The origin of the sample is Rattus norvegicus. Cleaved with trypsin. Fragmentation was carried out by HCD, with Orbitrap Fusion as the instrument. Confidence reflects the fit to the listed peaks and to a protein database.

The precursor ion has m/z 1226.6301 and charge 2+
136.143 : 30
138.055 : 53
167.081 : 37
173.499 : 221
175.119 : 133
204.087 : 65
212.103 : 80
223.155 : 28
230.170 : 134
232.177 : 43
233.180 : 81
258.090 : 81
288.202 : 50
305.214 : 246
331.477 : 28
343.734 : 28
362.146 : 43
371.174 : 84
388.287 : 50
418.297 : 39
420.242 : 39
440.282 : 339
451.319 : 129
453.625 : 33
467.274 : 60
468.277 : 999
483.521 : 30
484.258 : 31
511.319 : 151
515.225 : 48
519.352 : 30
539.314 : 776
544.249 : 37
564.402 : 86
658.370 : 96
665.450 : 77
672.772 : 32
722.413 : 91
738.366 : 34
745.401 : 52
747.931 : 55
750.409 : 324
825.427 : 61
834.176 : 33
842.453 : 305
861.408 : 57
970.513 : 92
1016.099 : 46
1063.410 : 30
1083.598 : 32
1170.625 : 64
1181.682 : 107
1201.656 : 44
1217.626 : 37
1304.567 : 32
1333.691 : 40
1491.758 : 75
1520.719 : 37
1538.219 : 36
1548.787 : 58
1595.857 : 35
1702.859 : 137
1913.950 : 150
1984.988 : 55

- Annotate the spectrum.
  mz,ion
175.119,y1 +R
288.202,y2 +L
658.370,y5 +PC(+57.02)L
745.401,y6 +S
842.453,y7 +P
970.513,y8 +Q
1083.598,y9 +L
1170.625,y10 +S
1333.691,y11 +Y
1491.758,y13 +GT
1548.787,y14 +G
1702.859,y16 +PG
1913.950,y18 +PN
1984.988,y19 +A
468.277,b1 +(+304.21)-Y
539.314,b2 +A
750.409,b4 +PN
825.427,y7-17
440.282,a1
511.319,a2
722.413,a4
1217.626,p-18^2
212.103,internal-PN
258.090,internal-PC(+57.02)
371.174,internal-PC(+57.02)L
484.258,internal-PC(+57.02)LL
305.214,intact tag

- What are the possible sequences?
  (+304.21)-YAPNPGGGTYSLQPSPC(+57.02)LLR
Probability: 0.99
Close rivals: none found

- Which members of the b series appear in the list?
  b1, b2 and b4.

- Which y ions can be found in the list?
  y1, y2, y5, y6, y7, y8, y9, y10, y11, y13, y14, y16, y18 and y19.

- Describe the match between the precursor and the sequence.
  The error is -3.5 ppm, given a calculated m/z of 1226.6343.